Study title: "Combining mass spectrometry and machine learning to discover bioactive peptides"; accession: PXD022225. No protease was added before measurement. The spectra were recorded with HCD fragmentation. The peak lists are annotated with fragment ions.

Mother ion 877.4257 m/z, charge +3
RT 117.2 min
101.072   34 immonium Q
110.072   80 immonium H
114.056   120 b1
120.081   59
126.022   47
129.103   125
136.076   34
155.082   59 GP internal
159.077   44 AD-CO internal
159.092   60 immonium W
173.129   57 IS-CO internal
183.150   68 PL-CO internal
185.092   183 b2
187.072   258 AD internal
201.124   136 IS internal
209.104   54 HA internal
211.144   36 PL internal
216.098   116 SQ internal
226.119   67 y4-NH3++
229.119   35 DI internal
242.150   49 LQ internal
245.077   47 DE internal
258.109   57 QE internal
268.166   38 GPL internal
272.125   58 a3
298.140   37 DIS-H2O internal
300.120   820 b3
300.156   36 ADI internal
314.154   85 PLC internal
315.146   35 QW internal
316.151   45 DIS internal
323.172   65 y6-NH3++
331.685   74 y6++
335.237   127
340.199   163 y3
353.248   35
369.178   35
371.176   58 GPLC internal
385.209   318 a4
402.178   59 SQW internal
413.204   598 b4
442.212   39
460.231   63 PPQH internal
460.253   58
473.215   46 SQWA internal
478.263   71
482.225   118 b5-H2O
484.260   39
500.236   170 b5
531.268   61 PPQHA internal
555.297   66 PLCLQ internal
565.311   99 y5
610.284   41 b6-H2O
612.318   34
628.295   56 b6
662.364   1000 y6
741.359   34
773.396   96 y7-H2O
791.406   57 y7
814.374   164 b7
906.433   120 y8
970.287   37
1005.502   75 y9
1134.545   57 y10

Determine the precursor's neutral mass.
First m/z − 1.00728, then × 3: 2629.255 Da.

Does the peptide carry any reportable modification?
Yes, the peptide carries acetylation on the N-terminus.

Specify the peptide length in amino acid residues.
A total of 24 residues.

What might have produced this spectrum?
(ac)-AADISQWAGPLCLQEVDEPPQHAL (0.99)